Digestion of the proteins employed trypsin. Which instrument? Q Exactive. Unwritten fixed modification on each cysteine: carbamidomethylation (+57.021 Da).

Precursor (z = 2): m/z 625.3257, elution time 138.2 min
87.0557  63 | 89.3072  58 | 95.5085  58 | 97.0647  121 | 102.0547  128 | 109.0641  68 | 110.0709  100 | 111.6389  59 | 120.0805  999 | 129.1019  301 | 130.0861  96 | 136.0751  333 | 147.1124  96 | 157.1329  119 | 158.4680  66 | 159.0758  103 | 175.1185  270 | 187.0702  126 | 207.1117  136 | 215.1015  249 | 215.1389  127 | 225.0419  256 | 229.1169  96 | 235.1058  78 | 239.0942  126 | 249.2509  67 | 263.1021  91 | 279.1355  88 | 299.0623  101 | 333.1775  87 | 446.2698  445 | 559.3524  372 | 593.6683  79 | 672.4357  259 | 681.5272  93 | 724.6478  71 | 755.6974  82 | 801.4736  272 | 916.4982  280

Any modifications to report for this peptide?
None to report.

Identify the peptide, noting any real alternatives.
GEFDELISALR (0.99)

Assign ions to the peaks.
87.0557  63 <unknown> | 89.3072  58 <unknown> | 95.5085  58 <unknown> | 97.0647  121 <unknown> | 102.0547  128 <imm(E)> | 109.0641  68 <unknown> | 110.0709  100 <unknown> | 111.6389  59 <unknown> | 120.0805  999 <imm(F)> | 129.1019  301 <unknown> | 130.0861  96 <unknown> | 136.0751  333 <unknown> | 147.1124  96 <unknown> | 157.1329  119 <unknown> | 158.4680  66 <unknown> | 159.0758  103 <a2> | 175.1185  270 <y1> | 187.0702  126 <b2> | 207.1117  136 <unknown> | 215.1015  249 <unknown> | 215.1389  127 <unknown> | 225.0419  256 <unknown> | 229.1169  96 <unknown> | 235.1058  78 <int(FD-CO)> | 239.0942  126 <unknown> | 249.2509  67 <unknown> | 263.1021  91 <int(FD)> | 279.1355  88 <unknown> | 299.0623  101 <unknown> | 333.1775  87 <unknown> | 446.2698  445 <y4> | 559.3524  372 <y5> | 593.6683  79 <unknown> | 672.4357  259 <y6> | 681.5272  93 <unknown> | 724.6478  71 <unknown> | 755.6974  82 <unknown> | 801.4736  272 <y7> | 916.4982  280 <y8>